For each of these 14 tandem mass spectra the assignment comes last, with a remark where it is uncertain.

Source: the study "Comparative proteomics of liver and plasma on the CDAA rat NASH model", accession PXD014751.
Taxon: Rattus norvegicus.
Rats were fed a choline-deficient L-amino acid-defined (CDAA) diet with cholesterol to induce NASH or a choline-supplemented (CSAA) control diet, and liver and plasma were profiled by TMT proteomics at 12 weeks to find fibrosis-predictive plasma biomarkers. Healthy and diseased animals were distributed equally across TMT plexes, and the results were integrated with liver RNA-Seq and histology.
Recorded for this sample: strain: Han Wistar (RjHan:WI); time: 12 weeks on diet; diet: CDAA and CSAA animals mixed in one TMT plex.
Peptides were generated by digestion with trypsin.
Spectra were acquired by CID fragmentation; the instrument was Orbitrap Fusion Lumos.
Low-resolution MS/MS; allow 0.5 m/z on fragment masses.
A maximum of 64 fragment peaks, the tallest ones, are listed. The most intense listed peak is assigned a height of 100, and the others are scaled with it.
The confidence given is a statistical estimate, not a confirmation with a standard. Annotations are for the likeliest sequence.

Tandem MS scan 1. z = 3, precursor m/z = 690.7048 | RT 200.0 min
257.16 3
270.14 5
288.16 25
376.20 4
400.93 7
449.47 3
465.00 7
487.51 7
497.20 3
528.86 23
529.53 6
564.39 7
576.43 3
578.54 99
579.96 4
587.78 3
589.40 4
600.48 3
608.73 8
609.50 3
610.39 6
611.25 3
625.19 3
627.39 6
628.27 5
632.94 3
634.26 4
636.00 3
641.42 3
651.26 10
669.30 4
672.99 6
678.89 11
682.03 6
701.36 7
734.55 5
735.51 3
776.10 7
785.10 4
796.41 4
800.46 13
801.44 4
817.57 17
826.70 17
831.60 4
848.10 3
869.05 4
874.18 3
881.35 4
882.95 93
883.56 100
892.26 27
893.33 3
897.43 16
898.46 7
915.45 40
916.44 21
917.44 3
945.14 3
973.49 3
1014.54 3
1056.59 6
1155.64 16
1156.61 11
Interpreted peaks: y_3 at 288.16 | y_9 at 915.45 | y_10 at 1014.54 | b_4 at 701.36 | b_5 at 800.46 | b_7 at 1056.59 | b_7²⁺ at 528.86 | b_8 at 1155.64 | b_8²⁺ at 578.54 | b_14²⁺ at 892.26 | y_3-H2O at 270.14 | y_9-H2O at 897.43 | b_13-H2O²⁺ at 826.70 | b_14-H2O²⁺ at 882.95 | y_9 isotope at 916.44 | b_8 isotope at 1156.61
First choice: [TMT6plex]-EVGWVQQVPNTTTLPAT
Conf.: 90%
Modified residues: a TMT 6/10/11-plex tag on the N-terminus | Precursor error: -3.4 ppm | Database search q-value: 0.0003 | Protein match: Cytoglobin (Cygb, Q921A4) | Location: 168-184 | Organism: Rattus norvegicus

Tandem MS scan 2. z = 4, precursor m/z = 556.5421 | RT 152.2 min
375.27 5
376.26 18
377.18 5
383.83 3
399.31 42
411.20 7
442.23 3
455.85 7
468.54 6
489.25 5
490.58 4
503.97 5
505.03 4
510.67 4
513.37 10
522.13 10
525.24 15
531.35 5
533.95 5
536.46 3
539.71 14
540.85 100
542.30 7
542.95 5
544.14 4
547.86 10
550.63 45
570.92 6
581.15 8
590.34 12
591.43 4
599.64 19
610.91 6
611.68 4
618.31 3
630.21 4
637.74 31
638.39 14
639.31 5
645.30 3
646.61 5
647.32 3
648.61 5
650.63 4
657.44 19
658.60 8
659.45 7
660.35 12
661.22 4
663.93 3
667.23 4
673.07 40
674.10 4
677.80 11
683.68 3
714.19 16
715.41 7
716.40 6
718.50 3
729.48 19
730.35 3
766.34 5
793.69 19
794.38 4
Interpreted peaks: y_3 at 411.20 | y_4 at 525.24 | y_5 at 638.39 | y_6 at 766.34 | y_11²⁺ at 657.44 | y_12²⁺ at 714.19 | y_13³⁺ at 522.13 | b_3 at 531.35 | b_4 at 660.35 | b_5²⁺ at 399.31 | b_10²⁺ at 673.07 | b_11²⁺ at 729.48 | b_12²⁺ at 793.69 | b_9-H2O²⁺ at 590.34 | b_7²⁺ or b_3-H2O at 513.37 | b_9²⁺ or y_10²⁺ at 599.64 | y_5 isotope at 639.31 | b_4 isotope at 661.22
First choice: [TMT6plex]-MGLEHIDN[Deamidated]GFLQLNHVR
Conf.: 95%
Modified residues: a TMT 6/10/11-plex tag on the N-terminus and deamidation on N8 | Precursor error: -3.4 ppm | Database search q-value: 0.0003 | Protein match: Peroxisomal acyl-coenzyme A oxidase 2 (Acox2, P97562) | Location: 245-261 | Organism: Rattus norvegicus

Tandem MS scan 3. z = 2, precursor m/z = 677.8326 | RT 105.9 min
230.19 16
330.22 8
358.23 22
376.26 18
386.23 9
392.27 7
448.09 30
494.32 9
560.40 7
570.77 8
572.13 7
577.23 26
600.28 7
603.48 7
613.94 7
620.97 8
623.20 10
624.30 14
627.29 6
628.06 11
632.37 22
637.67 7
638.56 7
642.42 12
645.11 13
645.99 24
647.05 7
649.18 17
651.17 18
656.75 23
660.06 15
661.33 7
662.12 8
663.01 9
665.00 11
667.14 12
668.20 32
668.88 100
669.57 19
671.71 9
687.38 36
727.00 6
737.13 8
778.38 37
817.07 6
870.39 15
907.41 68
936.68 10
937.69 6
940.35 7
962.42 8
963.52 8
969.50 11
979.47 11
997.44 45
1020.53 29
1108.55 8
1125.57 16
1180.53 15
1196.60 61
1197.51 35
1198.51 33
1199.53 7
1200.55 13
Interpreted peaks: y_3 at 448.09 | y_4 at 577.23 | y_7 at 940.35 | y_8 at 997.44 | b_1 at 358.23 | b_5 at 778.38 | b_6 at 907.41 | b_7 at 1020.53 | b_8 at 1180.53 | b_4-NH3 at 632.37 | a_1 at 330.22 | prec-H2O²⁺ at 668.88
First choice: [TMT6plex]-QGSFEELC[Carbamidomethyl]R
Conf.: 99%
Modified residues: a TMT 6/10/11-plex tag on the N-terminus and carbamidomethylation on C8 | Precursor error: -3.2 ppm | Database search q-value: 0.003 | Protein match: Long-chain-fatty-acid--CoA ligase 1 (Acsl1, P18163) | Location: 619-627 | Organism: Rattus norvegicus

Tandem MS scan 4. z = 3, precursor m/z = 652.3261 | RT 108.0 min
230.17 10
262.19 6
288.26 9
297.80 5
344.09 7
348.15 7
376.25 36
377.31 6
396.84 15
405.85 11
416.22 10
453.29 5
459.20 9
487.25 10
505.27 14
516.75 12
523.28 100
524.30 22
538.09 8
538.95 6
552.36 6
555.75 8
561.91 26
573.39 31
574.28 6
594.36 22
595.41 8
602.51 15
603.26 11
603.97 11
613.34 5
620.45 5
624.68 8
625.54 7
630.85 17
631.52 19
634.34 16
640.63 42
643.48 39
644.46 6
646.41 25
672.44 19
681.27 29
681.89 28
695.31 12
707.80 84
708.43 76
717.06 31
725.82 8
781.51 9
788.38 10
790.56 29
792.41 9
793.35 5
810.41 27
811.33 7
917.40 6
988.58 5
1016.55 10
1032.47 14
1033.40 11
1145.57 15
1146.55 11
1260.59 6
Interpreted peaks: y_1 at 376.25 | y_2 at 523.28 | y_2²⁺ at 262.19 | y_3 at 594.36 | y_3²⁺ at 297.80 | y_4 at 695.31 | y_4²⁺ at 348.15 | y_5 at 810.41 | y_5²⁺ at 405.85 | b_5 at 788.38 | b_6 at 917.40 | b_6²⁺ at 459.20 | b_7 at 1032.47 | b_7²⁺ at 516.75 | b_8 at 1145.57 | b_8²⁺ at 573.39 | b_9 at 1260.59 | b_9²⁺ at 630.85 | b_10²⁺ at 681.27 | b_11²⁺ at 717.06 | b_12²⁺ at 790.56 | y_2-H2O at 505.27 | y_5-H2O at 792.41 | y_6-H2O²⁺ at 453.29 | b_10-H2O²⁺ at 672.44 | b_11-H2O²⁺ at 707.80 | b_12-H2O²⁺ at 781.51 | prec-H2O³⁺ at 646.41 | y_1 isotope at 377.31 | y_2 isotope at 524.30 | y_3 isotope at 595.41 | y_5 isotope at 811.33 | b_7 isotope at 1033.40 | b_8 isotope at 1146.55
First choice: [TMT6plex]-GDASK[Succinyl]EDIDTAM[Oxidation]K[TMT6plex]
Conf.: 90%
Modified residues: a TMT 6/10/11-plex tag on the N-terminus, succinylation on K5, oxidation on M12 and a TMT 6/10/11-plex tag on K13 | Precursor error: -2.2 ppm

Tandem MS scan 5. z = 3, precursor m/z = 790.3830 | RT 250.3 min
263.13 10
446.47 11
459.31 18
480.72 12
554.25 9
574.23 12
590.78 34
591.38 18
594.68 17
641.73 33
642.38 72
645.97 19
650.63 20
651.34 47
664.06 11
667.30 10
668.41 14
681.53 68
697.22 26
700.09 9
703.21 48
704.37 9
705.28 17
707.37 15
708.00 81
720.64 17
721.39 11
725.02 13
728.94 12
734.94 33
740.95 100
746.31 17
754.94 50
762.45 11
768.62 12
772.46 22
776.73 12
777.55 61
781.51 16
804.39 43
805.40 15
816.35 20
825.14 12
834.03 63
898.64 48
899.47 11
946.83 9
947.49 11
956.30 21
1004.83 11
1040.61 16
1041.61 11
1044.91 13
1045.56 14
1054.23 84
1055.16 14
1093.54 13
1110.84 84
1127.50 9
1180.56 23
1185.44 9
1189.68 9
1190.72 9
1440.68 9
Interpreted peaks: y_2 at 263.13 | y_4 at 459.31 | y_5 at 574.23 | y_6 at 703.21 | y_7 at 816.35 | y_10 at 1189.68 | b_4 at 705.28 | b_5 at 804.39 | b_8 at 1093.54 | b_9 at 1180.56 | b_9²⁺ at 590.78 | b_11 at 1440.68 | b_12²⁺ at 777.55 | b_13²⁺ at 834.03 | b_14²⁺ at 898.64 | b_15²⁺ at 956.30 | b_16²⁺ at 1004.83 | b_17²⁺ at 1054.23 | b_18²⁺ at 1110.84 | b_12-H2O²⁺ at 768.62 | b_13-H2O²⁺ at 825.14 | y_6 isotope at 704.37 | b_5 isotope at 805.40
First choice: [TMT6plex]-DSSWVSSDSPYLLEDPVLM
Conf.: 90%
Modified residues: a TMT 6/10/11-plex tag on the N-terminus | Precursor error: -3.2 ppm | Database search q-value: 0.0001

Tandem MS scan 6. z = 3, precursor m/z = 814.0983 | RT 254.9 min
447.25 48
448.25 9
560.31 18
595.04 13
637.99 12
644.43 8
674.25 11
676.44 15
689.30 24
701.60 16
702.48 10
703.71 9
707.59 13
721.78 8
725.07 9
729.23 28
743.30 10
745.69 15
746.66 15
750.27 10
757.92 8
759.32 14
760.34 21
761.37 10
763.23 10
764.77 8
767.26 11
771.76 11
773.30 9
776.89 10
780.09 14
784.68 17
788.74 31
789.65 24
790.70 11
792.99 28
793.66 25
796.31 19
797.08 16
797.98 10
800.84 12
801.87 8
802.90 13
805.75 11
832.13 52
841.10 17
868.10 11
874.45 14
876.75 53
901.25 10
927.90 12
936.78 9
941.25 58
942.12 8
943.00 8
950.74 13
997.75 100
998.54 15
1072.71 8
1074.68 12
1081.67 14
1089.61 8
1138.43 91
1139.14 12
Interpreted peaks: y_4 at 447.25 | y_5 at 560.31 | y_6 at 689.30 | y_7 at 760.34 | y_10 at 1089.61 | b_6 at 874.45 | b_8 at 1074.68 | b_10²⁺ at 595.04 | b_11²⁺ at 676.44 | b_13²⁺ at 784.68 | b_14²⁺ at 841.10 | b_15²⁺ at 876.75 | b_16²⁺ at 941.25 | b_17²⁺ at 997.75 | b_19²⁺ at 1081.67 | b_20²⁺ at 1138.43 | b_14-H2O²⁺ at 832.13 | y_4 isotope at 448.25 | y_7 isotope at 761.37
First choice: [TMT6plex]-LFALAESLGGYESLAELPAIM[Oxidation]
Conf.: 90%
Modified residues: a TMT 6/10/11-plex tag on the N-terminus and oxidation on M21 | Precursor error: -3.2 ppm | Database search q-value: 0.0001 | Protein match: Cystathionine gamma-lyase (Cth, P18757) | Location: 333-353 | Organism: Rattus norvegicus

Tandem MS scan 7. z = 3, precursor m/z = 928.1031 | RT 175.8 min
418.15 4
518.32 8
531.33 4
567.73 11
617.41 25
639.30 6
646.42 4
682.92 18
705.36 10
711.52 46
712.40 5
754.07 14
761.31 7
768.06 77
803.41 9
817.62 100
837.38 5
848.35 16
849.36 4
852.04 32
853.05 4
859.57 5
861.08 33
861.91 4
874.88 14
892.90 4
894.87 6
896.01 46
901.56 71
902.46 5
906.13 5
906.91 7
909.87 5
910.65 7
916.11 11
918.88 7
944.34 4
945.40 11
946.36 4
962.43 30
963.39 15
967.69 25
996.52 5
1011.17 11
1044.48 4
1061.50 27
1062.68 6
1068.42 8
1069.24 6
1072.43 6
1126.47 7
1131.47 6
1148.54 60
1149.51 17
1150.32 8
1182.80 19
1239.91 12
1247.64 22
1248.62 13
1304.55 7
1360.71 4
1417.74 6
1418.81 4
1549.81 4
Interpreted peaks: y_3 at 418.15 | y_4 at 531.33 | y_5 at 646.42 | y_6 at 761.31 | y_7 at 848.35 | y_8 at 962.43 | y_9 at 1061.50 | y_10 at 1148.54 | y_11 at 1247.64 | y_12 at 1360.71 | y_13 at 1417.74 | b_3 at 639.30 | b_7²⁺ at 518.32 | b_8²⁺ at 567.73 | b_9²⁺ at 617.41 | b_10²⁺ at 682.92 | b_11²⁺ at 711.52 | b_12²⁺ at 768.06 | b_13²⁺ at 817.62 | b_14²⁺ at 861.08 | b_15²⁺ at 910.65 | b_16²⁺ at 967.69 | b_17²⁺ at 1011.17 | b_18²⁺ at 1068.42 | b_20²⁺ at 1182.80 | b_21²⁺ at 1239.91 | y_8-H2O at 944.34 | y_8-NH3 at 945.40 | y_9-NH3 at 1044.48 | y_10-NH3 at 1131.47 | b_14-H2O²⁺ at 852.04 | b_15-H2O²⁺ at 901.56 | y_7 isotope at 849.36 | y_8-NH3 isotope at 946.36 | y_8 isotope at 963.39 | y_9 isotope at 1062.68 | y_10 isotope at 1149.51 | y_11 isotope at 1248.62 | y_13 isotope at 1418.81
First choice: [TMT6plex]-YMN[Deamidated]GHSDVVMGLVSVNSDDLNER with an M+1 precursor
Conf.: 90%
Modified residues: a TMT 6/10/11-plex tag on the N-terminus and deamidation on N3 | Protein match: Cystathionine gamma-lyase (Cth, A0A0G2K3C5) | Location: 212-234 | Organism: Rattus norvegicus

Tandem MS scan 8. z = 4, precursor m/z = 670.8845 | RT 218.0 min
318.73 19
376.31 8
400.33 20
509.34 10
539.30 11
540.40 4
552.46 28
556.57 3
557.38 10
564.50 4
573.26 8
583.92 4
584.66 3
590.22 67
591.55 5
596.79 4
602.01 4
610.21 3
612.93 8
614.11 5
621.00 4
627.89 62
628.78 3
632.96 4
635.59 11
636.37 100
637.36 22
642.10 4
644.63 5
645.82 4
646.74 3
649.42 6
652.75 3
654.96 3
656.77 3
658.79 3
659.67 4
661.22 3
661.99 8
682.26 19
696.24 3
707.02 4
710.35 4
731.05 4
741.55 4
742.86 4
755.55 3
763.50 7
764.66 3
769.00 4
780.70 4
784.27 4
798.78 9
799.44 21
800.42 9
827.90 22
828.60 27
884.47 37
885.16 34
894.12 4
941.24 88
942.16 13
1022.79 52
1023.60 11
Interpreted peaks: y_1 at 376.31 | y_2 at 539.30 | y_3 at 636.37 | y_3²⁺ at 318.73 | y_4 at 799.44 | y_4²⁺ at 400.33 | b_4 at 710.35 | b_8²⁺ at 707.02 | b_9²⁺ at 763.50 | b_10²⁺ at 827.90 | b_11²⁺ at 884.47 | b_12²⁺ at 941.24 | b_13²⁺ at 1022.79 | y_2 isotope at 540.40 | y_3 isotope at 637.36 | y_4 isotope at 800.42
First choice: [TMT6plex]-FLGYTEK[TMT6plex]DIELLYPYK[TMT6plex] with an M+1 precursor
Conf.: 99%
Modified residues: a TMT 6/10/11-plex tag on the N-terminus, a TMT 6/10/11-plex tag on K7 and a TMT 6/10/11-plex tag on K16 | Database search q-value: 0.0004 | Protein match: Epoxide hydrolase 1 (Ephx1, P07687) | Location: 271-286 | Organism: Rattus norvegicus

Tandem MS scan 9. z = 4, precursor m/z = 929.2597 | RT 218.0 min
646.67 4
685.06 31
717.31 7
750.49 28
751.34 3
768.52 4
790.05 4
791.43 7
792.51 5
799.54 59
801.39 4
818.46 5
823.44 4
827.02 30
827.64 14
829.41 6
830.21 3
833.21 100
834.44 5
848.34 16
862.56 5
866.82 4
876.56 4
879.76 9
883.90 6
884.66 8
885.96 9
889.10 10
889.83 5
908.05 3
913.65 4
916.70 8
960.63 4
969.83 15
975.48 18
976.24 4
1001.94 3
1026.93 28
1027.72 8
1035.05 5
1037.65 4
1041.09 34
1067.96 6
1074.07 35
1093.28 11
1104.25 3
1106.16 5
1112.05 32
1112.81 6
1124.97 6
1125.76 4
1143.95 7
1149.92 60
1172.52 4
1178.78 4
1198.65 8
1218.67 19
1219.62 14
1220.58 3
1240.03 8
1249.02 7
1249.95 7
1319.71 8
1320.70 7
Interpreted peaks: y_8 at 791.43 | y_13 at 1218.67 | y_14 at 1319.71 | b_14²⁺ at 1026.93 | b_16³⁺ at 750.49 | b_17²⁺ at 1198.65 | b_17³⁺ at 799.54 | b_18³⁺ at 833.21 | b_20³⁺ at 889.10 | b_23³⁺ at 975.48 | b_26³⁺ at 1074.07 | b_28³⁺ at 1112.05 | y_13 isotope at 1219.62 | y_14 isotope at 1320.70
First choice: [TMT6plex]-K[TMT6plex]RPIHLSFDVDGLDPVFTPATGTPVVGGLSY
Conf.: 75%

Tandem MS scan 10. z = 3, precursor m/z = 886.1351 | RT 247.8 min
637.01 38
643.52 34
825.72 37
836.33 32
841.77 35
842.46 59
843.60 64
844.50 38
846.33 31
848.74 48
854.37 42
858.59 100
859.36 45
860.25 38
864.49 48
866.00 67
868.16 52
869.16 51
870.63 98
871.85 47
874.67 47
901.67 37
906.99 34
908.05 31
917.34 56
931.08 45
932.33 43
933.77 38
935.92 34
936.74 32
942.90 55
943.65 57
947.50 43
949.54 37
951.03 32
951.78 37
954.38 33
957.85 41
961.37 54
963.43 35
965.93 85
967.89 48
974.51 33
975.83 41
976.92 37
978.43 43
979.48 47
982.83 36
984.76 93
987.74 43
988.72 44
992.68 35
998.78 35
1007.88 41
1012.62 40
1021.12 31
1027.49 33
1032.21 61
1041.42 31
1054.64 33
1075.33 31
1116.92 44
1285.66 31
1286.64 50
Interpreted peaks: no ion series assigned
First choice: none found

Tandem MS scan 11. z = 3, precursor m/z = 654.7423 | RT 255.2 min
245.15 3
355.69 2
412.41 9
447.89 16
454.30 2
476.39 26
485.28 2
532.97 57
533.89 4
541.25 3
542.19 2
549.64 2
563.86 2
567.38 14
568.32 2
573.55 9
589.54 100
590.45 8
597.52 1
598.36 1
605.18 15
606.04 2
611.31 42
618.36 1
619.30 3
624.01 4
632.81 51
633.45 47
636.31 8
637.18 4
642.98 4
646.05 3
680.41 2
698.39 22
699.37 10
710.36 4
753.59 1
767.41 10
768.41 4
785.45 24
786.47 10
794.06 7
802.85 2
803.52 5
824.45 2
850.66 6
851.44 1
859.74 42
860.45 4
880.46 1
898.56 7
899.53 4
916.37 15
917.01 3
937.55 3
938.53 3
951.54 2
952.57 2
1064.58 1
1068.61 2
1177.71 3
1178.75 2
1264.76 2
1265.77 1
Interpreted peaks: y_2 at 245.15 | y_7 at 698.39 | y_8 at 785.45 | y_9 at 898.56 | y_11 at 1068.61 | b_3 at 485.28 | b_5 at 710.36 | b_6²⁺ at 412.41 | b_7²⁺ at 447.89 | b_8²⁺ at 476.39 | b_9 at 1064.58 | b_9²⁺ at 532.97 | b_10 at 1177.71 | b_10²⁺ at 589.54 | b_11 at 1264.76 | b_11²⁺ at 632.81 | b_16²⁺ at 859.74 | b_17²⁺ at 916.37 | y_7-H2O at 680.41 | y_8-H2O at 767.41 | b_11-H2O²⁺ at 624.01 | b_15-H2O²⁺ at 794.06 | b_16-H2O²⁺ at 850.66 | y_7 isotope at 699.37 | y_8-H2O isotope at 768.41 | y_8 isotope at 786.47 | y_9 isotope at 899.53 | b_10 isotope at 1178.75 | b_11 isotope at 1265.77
First choice: [TMT6plex]-ALAPQLAGLLSPGSVLLL
Conf.: 90%
Modified residues: a TMT 6/10/11-plex tag on the N-terminus | Precursor error: -3.9 ppm | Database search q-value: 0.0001 | Protein match: Sepiapterin reductase (Spr, P18297) | Location: 23-40 | Organism: Rattus norvegicus

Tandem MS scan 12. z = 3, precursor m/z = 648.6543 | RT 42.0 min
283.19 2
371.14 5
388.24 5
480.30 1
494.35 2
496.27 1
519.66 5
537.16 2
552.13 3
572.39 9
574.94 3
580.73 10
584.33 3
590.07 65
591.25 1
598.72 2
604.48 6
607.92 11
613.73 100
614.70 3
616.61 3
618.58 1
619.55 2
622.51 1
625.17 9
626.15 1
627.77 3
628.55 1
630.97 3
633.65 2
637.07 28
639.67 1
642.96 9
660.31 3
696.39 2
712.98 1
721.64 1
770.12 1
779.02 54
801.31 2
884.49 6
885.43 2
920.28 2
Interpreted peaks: y_4 at 388.24 | y_13²⁺ at 660.31 | b_4 at 696.39 | b_8²⁺ at 572.39 | b_12²⁺ at 779.02 | b_14²⁺ at 884.49 | b_14³⁺ at 590.07 | b_15³⁺ at 613.73 | y_4-NH3 at 371.14 | b_15-H2O³⁺ at 607.92 | y_12²⁺ or b_3 at 625.17 | prec-H2O³⁺ at 642.96
First choice: [TMT6plex]-HEEAPGHRPTTNPNAS
Conf.: 99%
Modified residues: a TMT 6/10/11-plex tag on the N-terminus | Precursor error: -1.9 ppm | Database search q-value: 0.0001 | Protein match: Cysteine and glycine-rich protein 1 (Csrp1, P47875) | Location: 92-107 | Organism: Rattus norvegicus

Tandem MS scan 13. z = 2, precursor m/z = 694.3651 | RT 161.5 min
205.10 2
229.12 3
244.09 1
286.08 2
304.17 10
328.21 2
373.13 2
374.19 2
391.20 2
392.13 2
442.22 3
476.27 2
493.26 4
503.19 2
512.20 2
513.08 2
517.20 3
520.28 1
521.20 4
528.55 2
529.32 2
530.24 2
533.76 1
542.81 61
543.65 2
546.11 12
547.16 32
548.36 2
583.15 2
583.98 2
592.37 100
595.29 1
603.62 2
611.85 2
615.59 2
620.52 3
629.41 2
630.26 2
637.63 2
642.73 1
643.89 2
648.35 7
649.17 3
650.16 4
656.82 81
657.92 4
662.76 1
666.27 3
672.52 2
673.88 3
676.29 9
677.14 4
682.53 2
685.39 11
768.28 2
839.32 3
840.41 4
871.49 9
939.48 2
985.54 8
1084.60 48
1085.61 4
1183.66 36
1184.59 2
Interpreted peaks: y_2 at 205.10 | y_3 at 304.17 | y_5 at 517.20 | b_3 at 529.32 | b_6 at 871.49 | b_7 at 985.54 | b_8 at 1084.60 | b_9 at 1183.66 | prec-H2O²⁺ at 685.39 | b_8 isotope at 1085.61 | b_9 isotope at 1184.59
First choice: [TMT6plex]-LGEDNINVVEG
Conf.: 99%
Modified residues: a TMT 6/10/11-plex tag on the N-terminus | Precursor error: -2.7 ppm | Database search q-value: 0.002 | Protein match: Serine protease 1 (PRSS1, P00760) | Location: 73-83 | Organism: Bos taurus

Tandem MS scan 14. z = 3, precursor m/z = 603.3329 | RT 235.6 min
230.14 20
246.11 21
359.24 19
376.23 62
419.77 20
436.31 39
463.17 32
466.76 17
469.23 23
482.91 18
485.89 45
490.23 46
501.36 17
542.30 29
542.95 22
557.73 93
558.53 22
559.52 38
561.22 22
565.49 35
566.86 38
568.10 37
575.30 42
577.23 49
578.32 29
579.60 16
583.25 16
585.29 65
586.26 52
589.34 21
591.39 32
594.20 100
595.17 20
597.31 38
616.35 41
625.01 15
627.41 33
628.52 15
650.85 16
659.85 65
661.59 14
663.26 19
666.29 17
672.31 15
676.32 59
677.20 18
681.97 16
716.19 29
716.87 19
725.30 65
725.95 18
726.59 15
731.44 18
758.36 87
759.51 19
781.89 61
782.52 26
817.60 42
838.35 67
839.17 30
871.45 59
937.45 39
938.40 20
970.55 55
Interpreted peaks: y_4 at 463.17 | y_5 at 594.20 | y_6 at 725.30 | y_7 at 838.35 | y_7²⁺ at 419.77 | y_8 at 937.45 | y_8²⁺ at 469.23 | y_10²⁺ at 591.39 | b_4 at 627.41 | b_5 at 758.36 | b_6 at 871.45 | b_7 at 970.55 | b_7²⁺ at 485.89 | b_8²⁺ at 542.30 | prec-H2O³⁺ at 597.31 | y_5 isotope at 595.17 | b_4 isotope at 628.52 | b_5 isotope at 759.51 | y_7 isotope at 839.17 | y_8 isotope at 938.40
First choice: [TMT6plex]-LLGNMIVIMMGHHL
Conf.: 99%
Modified residues: a TMT 6/10/11-plex tag on the N-terminus | Precursor error: -5.8 ppm | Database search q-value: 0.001